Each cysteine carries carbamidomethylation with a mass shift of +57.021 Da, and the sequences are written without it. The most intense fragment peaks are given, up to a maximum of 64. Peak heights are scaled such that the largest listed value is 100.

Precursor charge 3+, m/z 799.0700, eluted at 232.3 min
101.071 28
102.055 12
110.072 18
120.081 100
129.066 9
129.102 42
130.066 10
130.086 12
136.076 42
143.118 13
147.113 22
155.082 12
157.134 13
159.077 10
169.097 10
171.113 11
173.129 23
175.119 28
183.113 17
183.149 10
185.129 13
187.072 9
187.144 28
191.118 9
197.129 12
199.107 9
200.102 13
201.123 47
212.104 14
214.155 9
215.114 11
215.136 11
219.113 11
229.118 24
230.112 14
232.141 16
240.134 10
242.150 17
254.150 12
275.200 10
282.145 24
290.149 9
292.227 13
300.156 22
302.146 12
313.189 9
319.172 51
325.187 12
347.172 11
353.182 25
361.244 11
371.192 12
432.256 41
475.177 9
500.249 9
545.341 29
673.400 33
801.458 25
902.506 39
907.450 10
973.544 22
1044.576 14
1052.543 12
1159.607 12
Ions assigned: immonium F at 120.08 | y3 at 319.17 | a2 at 201.12 | y4 at 432.26 | y8 at 902.51 | y6 at 673.40 | y5 at 545.34 | immonium Q at 101.07 | y7 at 801.46 | b4-H2O at 353.18 | b2 at 229.12 | b3-H2O at 282.15 | y9 at 973.54 | b3 at 300.16 | internal QL at 242.15 | y2 at 232.14 | y10 at 1044.58 | internal TQ-H2O at 212.10 | internal TQ at 230.11 | internal AQ at 200.10 | internal VA-CO at 143.12 | a1 at 102.06 | y11 at 1159.61 | y3-NH3 at 302.15 | b4 at 371.19 | internal VA at 171.11 | internal AF at 219.11 | internal FAQ at 347.17 | y2-NH3 at 215.11 | internal DA-CO at 159.08 | internal AAF at 290.15 | b5-H2O at 500.25 | internal AF-CO at 191.12 | internal QL-CO at 214.16 | internal DA at 187.07
Ranked matches:
* EVAAFAQFGSDLDAATQQLLSRG [0.99]
Elemental formula: C104H163N29O36 | Theoretical neutral mass: 2394.1816 Da | Bonds covered: 13 of 22 | Protein match: ATP synthase F(1) complex subunit alpha, mitochondrial (ATP5F1A, P25705) | Observed mass: 2394.188 Da | Residues the ladder does not order: E1-V2, F5-L12, R22-G23

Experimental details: Sample species: Homo sapiens. Recorded for this sample: strain: HUVEC (primary human umbilical vein endothelial cells); material: endothelial cells; treatment: interleukin 1-beta; extract: cytoplasmic fraction; method: Q Exactive, data-dependent acquisition, label-free. How were the ions fragmented? By HCD.